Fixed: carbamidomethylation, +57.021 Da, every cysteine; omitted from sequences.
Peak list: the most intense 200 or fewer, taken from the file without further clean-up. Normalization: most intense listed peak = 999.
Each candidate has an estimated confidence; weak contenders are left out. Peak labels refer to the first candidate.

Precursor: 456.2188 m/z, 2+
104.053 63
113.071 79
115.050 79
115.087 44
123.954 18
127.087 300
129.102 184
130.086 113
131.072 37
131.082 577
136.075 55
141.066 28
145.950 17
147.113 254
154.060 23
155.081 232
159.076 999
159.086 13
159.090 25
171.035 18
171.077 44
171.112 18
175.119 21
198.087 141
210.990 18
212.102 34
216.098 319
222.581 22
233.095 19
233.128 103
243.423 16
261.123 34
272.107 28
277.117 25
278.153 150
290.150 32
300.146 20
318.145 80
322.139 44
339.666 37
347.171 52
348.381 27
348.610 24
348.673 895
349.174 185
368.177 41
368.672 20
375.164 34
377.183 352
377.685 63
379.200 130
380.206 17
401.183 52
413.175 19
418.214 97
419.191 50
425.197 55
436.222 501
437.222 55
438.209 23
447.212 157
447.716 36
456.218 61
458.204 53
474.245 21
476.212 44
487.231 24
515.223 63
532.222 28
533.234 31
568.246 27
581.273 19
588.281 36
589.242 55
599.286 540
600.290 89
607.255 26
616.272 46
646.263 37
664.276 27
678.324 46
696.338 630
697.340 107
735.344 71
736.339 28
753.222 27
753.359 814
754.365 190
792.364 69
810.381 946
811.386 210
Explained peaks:
147.113,y(1)
278.153,y(2)
379.200,y(3)
436.222,y(4)
599.286,y(5)
300.146,y(5)^2
696.338,y(6)
348.673,y(6)^2
753.359,y(7)
377.183,y(7)^2
810.381,y(8)
159.076,b(2)
216.098,b(3)
476.212,b(5)
533.234,b(6)
129.102,y(1)-H2O
130.086,y(1)-NH3
261.123,y(2)-NH3
418.214,y(4)-H2O
581.273,y(5)-H2O
678.324,y(6)-H2O
339.666,y(6)-H2O^2
735.344,y(7)-H2O
736.339,y(7)-NH3
368.177,y(7)-H2O^2
368.672,y(7)-NH3^2
792.364,y(8)-H2O
141.066,b(2)-H2O
198.087,b(3)-H2O
458.204,b(5)-H2O
515.223,b(6)-H2O
616.272,b(7)-H2O
131.082,a(2)
447.212,precursor-H2O^2
456.218,precursor^2
115.050,internal GG
127.087,internal GP-CO
155.081,internal GP
212.102,internal GGP
233.095,internal TM
318.145,internal GPY
322.139,internal YGT
375.164,internal GGPY
419.191,internal PYGT
104.053,imm(M)
136.075,imm(Y)
349.174,y(6)^2 iso1
377.685,y(7)^2 iso1
380.206,y(3) iso1
437.222,y(4) iso1
447.716,precursor-H2O^2 iso1
600.290,y(5) iso1
697.340,y(6) iso1
754.365,y(7) iso1
811.386,y(8) iso1
Match: TGGPYGTMK [99%]
Modified residues: none
Error: +1.3 ppm
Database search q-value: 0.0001
Observed mass: 910.423 Da
Order not shown by the fragments: none

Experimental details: The sample was obtained from Marchantia polymorpha. The protein sample was treated with trypsin for digestion. The mass spectrometer used was Q Exactive Plus, with HCD as the fragmentation method.